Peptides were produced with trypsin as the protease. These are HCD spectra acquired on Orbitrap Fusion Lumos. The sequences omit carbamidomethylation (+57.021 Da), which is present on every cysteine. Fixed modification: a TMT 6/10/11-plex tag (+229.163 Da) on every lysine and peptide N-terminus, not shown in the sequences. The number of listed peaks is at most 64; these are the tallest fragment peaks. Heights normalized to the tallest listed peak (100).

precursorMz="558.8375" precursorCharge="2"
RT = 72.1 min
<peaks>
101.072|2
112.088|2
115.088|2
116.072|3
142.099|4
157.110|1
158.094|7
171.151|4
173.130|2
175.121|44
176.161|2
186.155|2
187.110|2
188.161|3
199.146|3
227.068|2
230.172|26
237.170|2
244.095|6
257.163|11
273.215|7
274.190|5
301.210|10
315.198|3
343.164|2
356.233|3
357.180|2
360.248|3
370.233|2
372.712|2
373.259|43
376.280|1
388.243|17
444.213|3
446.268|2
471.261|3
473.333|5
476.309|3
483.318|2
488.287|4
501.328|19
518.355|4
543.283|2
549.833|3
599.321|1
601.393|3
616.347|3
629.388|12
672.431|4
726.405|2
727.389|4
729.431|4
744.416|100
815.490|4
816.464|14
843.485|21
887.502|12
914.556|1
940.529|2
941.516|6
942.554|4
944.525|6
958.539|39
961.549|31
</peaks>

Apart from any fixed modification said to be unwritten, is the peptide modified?
None.

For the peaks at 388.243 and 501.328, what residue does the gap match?
Gap 113.085: leucine or isoleucine (L/I), residue mass 113.084.

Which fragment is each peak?
ion	m/z
y1	175.121
y2	274.190
y3	373.259
y4	488.287
y5	616.347
y6	729.431
y7	816.464
b1	301.210
b2	388.243
b3	501.328
b4	629.388
b5	744.416
b6	843.485
b7	942.554
y1-H2O	157.110
y1-NH3	158.094
y2-NH3	257.163
y3-NH3	356.233
y4-NH3	471.261
y5-NH3	599.321
b2-H2O	370.233
b3-H2O	483.318
b5-H2O	726.405
b5-NH3	727.389
a1	273.215
a2	360.248
a3	473.333
a4	601.393
a6	815.490
a7	914.556
parent-H2O²⁺	549.833
VV-CO internal	171.151
VV internal	199.146
QD internal	244.095
QDV internal	343.164
LQD internal	357.180
SLQD internal	444.213
imm(Q)	101.072
imm(R-NH3)	112.088
cleaved tag	230.172

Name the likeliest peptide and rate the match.
ASLQDVVR - 0.99

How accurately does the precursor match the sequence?
The m/z calculates to 558.8324, so the error is +9.2 ppm.

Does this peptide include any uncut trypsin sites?
None present.

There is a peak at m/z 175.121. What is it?
Peak m/z 175.121 -> y1: the last residue (R), charge 1+.

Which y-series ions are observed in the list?
y1, y2, y3, y4, y5, y6 and y7.